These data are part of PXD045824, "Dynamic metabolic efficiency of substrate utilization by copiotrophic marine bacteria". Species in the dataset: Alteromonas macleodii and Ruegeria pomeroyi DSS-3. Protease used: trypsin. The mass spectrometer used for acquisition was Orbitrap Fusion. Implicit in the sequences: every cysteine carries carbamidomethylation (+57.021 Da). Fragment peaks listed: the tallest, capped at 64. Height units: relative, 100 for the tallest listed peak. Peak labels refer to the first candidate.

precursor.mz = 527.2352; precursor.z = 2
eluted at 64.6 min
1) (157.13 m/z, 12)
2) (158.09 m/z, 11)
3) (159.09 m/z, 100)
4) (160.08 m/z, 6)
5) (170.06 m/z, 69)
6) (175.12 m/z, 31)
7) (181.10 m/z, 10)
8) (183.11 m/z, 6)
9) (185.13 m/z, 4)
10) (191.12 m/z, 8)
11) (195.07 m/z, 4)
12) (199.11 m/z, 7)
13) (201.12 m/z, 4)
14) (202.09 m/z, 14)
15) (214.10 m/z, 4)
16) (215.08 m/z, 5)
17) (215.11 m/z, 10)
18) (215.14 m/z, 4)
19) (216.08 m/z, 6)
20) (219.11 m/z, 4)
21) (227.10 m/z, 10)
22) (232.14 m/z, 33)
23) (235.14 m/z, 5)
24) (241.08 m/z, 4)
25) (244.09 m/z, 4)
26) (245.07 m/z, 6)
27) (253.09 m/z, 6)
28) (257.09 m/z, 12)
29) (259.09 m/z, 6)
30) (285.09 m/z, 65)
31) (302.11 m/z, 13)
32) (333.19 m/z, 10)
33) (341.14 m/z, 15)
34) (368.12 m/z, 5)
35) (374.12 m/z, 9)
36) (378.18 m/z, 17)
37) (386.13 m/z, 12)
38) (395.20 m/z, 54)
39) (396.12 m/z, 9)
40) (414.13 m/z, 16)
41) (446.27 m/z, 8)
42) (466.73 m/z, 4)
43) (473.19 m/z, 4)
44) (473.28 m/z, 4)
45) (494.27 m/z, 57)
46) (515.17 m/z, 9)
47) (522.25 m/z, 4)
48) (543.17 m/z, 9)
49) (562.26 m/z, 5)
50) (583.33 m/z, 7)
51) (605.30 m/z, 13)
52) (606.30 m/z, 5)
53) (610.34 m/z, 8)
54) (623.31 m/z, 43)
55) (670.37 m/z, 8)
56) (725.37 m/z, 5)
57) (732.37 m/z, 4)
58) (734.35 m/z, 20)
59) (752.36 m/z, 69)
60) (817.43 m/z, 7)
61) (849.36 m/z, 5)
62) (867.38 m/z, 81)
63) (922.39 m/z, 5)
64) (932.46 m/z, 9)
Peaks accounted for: 175.12 y1 +R; 232.14 y2 +G; 395.20 y3 +Y; 494.27 y4 +V; 623.31 y5 +E; 752.36 y6 +E; 867.38 y7 +D; 302.11 b2 +WD; 158.09 y1-NH3; 215.11 y2-NH3; 378.18 y3-NH3; 605.30 y5-H2O; 734.35 y6-H2O; 241.08 internal EE-H2O; 245.07 internal DE; 259.09 internal EE; 374.12 internal DEE; 473.19 internal DEEV; 159.09 immonium W
Call: WDEEVYGR (prob. 99%)
PTMs: none
Formula: C47H64N12O16
Monoisotopic mass: 1052.4563 Da
Precursor mass error: -0.5 ppm
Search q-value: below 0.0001
Taxon: Ruegeria pomeroyi
Residues the ladder does not order: none
Probable co-eluting peptide: YQETQDFSHLGTR [z=3] - 333.19 y3; 446.27 y4; 583.33 y5; 670.37 y6; 817.43 y7; 932.46 y8